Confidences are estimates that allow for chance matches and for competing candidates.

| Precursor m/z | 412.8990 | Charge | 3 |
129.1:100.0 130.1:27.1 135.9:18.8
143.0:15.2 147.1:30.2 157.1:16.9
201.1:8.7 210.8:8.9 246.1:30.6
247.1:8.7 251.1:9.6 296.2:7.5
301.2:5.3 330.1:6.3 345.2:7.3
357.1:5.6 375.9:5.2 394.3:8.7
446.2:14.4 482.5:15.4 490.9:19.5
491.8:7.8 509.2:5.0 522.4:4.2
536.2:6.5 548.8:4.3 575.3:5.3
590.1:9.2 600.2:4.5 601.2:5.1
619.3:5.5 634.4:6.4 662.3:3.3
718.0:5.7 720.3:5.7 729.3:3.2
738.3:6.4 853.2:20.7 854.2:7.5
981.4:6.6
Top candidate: AALKDYETVVK, 99%
Modified residues: none
Monoisotopic mass: 1235.6762 Da
Mass error: -0.8 ppm
Explained intensity: 59%
Precursor neutral mass: 1235.675 Da
Matched peaks:
129.1:100.0 [y1-H2O+] 130.1:27.1 [unassigned] 135.9:18.8 [Y immonium]
143.0:15.2 [b2+] 147.1:30.2 [y1+] 157.1:16.9 [unassigned]
201.1:8.7 [unassigned] 210.8:8.9 [unassigned] 246.1:30.6 [y2+]
247.1:8.7 [unassigned] 251.1:9.6 [unassigned] 296.2:7.5 [unassigned]
301.2:5.3 [unassigned] 330.1:6.3 [unassigned] 345.2:7.3 [y3+]
357.1:5.6 [unassigned] 375.9:5.2 [unassigned] 394.3:8.7 [unassigned]
446.2:14.4 [y4+] 482.5:15.4 [unassigned] 490.9:19.5 [y8++]
491.8:7.8 [unassigned] 509.2:5.0 [unassigned] 522.4:4.2 [unassigned]
536.2:6.5 [unassigned] 548.8:4.3 [unassigned] 575.3:5.3 [y5+]
590.1:9.2 [unassigned] 600.2:4.5 [unassigned] 601.2:5.1 [unassigned]
619.3:5.5 [unassigned] 634.4:6.4 [unassigned] 662.3:3.3 [b6+]
718.0:5.7 [unassigned] 720.3:5.7 [y6-H2O+] 729.3:3.2 [unassigned]
738.3:6.4 [y6+] 853.2:20.7 [y7+] 854.2:7.5 [y7+ isotope]
981.4:6.6 [y8+]

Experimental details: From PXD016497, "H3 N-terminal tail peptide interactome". The sample under study is from Xenopus laevis. The sample: material: egg extract; extract: biotinylated H3.3 N-terminal tail peptide pull-down, streptavidin beads. Digestion protease: trypsin. Instrument: Orbitrap Fusion, HCD. Fragment m/z values are accurate only to about 0.5.